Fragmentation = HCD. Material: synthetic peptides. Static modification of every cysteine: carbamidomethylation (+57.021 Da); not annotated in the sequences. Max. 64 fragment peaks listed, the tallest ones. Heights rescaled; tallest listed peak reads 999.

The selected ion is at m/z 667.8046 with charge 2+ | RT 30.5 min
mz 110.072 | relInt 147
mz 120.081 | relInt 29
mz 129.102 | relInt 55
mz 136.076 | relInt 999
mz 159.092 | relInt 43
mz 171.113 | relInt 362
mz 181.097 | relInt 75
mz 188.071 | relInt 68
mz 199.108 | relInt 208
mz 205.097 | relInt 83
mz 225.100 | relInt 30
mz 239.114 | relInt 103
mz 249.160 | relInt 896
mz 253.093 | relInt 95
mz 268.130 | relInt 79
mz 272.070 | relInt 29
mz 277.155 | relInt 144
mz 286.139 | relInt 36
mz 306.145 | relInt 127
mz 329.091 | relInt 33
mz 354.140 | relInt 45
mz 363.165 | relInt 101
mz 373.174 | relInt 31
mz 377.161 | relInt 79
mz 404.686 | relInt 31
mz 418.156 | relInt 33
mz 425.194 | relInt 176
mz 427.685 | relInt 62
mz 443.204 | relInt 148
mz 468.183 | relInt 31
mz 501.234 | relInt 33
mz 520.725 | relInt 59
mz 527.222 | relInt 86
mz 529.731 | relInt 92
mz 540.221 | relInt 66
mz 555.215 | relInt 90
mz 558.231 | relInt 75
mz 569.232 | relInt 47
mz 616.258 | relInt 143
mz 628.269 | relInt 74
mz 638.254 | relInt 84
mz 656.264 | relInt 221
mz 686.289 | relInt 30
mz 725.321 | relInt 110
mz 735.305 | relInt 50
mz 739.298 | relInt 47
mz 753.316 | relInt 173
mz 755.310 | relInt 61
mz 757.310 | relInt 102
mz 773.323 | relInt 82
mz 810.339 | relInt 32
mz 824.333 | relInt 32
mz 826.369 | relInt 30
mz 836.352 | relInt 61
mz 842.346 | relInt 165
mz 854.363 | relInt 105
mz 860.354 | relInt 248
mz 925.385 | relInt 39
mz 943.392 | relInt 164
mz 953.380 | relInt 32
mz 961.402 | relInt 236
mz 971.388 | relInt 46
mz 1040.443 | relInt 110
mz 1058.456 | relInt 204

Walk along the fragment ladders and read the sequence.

The precursor at m/z 667.8046 with charge 2+ has a neutral mass of 1333.595 Da.

Here is the y series, read from the C-terminus and starting from water plus a proton (19.018):
y1 205.097: +186.079 = W
y2 306.145: +101.048 = T
y3 443.204: +137.059 = H
y4 558.231: +115.027 = D
y5 686.289: +128.058 = Q
y6 773.323: +87.034 = S
y7 860.354: +87.031 = S
y8 961.402: +101.048 = T
y9 1058.456: +97.054 = P
The last y ion falls 276.15 short of MH+, which corresponds to a mass that would fit L/I + Y

These steps get as far as <gap 276.15>PTSSQDHTW, leaving the gaps open.

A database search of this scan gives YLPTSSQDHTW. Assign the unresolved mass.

276.15: YL, 276.147 by calculation
Whole peptide: calculated 1333.594 Da, measured 1333.595.

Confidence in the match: high, 99%
Annotated peaks:
mz,ion
110.072,imm(H)
136.076,imm(Y)
159.092,imm(W)
171.113,int(PT-CO)
181.097,int(PT-H2O)
199.108,int(PT)
205.097,y1
225.100,int(DH-CO)
239.114,int(HT)
249.160,a2
253.093,int(DH)
268.130,int(PTS-H2O)
277.155,b2
286.139,int(PTS)
306.145,y2
354.140,int(DHT)
373.174,int(PTSS)
418.156,int(SSQD)
425.194,y3-H2O
443.204,y3
468.183,int(SQDH)
501.234,int(PTSSQ)
520.725,y9-H2O++
529.731,y9++
540.221,y4-H2O
558.231,y4
616.258,int(PTSSQD)
686.289,y5
755.310,y6-H2O
773.323,y6
842.346,y7-H2O
860.354,y7
943.392,y8-H2O
961.402,y8
1040.443,y9-H2O
1058.456,y9